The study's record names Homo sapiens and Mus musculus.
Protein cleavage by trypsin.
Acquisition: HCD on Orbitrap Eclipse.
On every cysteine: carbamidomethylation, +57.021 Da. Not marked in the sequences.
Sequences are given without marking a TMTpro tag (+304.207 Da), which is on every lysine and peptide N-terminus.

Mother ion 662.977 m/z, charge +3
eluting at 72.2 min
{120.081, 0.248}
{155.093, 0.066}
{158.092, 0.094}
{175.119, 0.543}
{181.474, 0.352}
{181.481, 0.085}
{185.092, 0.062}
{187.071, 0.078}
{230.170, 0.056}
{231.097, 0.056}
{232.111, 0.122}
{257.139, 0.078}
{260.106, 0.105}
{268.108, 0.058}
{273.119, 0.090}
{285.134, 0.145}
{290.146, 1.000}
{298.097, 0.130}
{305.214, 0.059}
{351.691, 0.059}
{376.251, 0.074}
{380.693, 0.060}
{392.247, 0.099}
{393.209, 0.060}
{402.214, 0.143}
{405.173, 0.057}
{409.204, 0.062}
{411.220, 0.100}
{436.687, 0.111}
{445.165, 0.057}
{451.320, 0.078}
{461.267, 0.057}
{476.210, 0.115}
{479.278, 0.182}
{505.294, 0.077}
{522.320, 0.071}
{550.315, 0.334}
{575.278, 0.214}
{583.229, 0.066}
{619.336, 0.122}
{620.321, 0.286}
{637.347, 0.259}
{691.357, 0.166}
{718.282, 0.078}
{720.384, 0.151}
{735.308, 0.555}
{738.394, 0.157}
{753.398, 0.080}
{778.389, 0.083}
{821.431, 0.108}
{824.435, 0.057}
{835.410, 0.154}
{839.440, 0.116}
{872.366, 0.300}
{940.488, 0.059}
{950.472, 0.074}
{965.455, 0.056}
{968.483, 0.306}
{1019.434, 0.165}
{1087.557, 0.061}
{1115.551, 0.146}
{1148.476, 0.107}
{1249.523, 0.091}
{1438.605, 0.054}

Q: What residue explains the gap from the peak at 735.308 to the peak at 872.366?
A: The gap is 137.058, which matches histidine (H), residue mass 137.059.

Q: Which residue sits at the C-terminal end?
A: Arginine (R).

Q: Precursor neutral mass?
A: Computed: 1985.909 Da. Method: (m/z − 1.00728) × 3.

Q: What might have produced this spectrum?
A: SSASTTEFHCVADDR
Confidence: 99%

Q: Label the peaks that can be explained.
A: 120.081 imm(F) | 158.092 y1-17 | 175.119 y1 | 187.071 AD internal | 231.097 TE internal | 232.111 CV-28 internal | 257.139 FH-28 internal | 260.106 CV internal | 273.119 y2-17 | 285.134 FH internal | 290.146 y2 | 298.097 HC internal | 305.214 cleaved tag | 392.247 b1 | 405.173 y3 | 436.687 y7(2+) | 445.165 FHC internal | 461.267 b2-18 | 476.210 y4 | 479.278 b2 | 522.320 a3 | 550.315 b3 | 575.278 y5 | 619.336 b4-18 | 637.347 b4 | 718.282 y6-17 | 720.384 b5-18 | 735.308 y6 | 738.394 b5 | 821.431 b6-18 | 839.440 b6 | 872.366 y7 | 940.488 a7 | 950.472 b7-18 | 968.483 b7 | 1019.434 y8 | 1087.557 a8 | 1115.551 b8 | 1148.476 y9 | 1249.523 y10